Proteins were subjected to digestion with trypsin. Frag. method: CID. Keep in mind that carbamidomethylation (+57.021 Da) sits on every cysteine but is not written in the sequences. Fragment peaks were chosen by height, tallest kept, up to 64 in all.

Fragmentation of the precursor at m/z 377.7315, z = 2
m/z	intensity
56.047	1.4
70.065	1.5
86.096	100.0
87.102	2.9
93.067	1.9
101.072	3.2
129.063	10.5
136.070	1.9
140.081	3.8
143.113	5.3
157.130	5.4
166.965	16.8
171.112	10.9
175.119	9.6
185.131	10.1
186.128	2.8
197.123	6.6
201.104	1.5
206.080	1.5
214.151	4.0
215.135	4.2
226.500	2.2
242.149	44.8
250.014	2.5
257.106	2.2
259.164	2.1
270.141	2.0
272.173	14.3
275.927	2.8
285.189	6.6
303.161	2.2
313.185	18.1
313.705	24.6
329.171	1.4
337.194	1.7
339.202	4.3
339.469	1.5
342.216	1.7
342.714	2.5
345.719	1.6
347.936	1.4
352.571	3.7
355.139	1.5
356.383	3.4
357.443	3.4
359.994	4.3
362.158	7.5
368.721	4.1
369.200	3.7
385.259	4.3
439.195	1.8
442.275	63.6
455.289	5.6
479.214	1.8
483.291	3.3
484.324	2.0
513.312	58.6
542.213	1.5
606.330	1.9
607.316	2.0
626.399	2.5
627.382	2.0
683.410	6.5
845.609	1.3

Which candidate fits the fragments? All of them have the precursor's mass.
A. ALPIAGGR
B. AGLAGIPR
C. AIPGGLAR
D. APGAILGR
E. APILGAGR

AGLAGIPR (B). Count of matched b and y ions: 4 for A, 12 for B, 5 for C, 3 for D and 3 for E.

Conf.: high, 99%
Identified fragments: 70.065 P immonium | 86.096 L/I immonium | 101.072 a2 | 171.112 int(GL) | 175.119 y1 | 214.151 a3 | 242.149 b3 | 272.173 y2 | 285.189 a4 | 313.185 b4 | 313.705 y6++ | 339.202 int(AGIP) | 342.216 y7++ | 368.721 prec-H2O++ | 385.259 y3 | 442.275 y4 | 483.291 b6 | 513.312 y5 | 626.399 y6 | 683.410 y7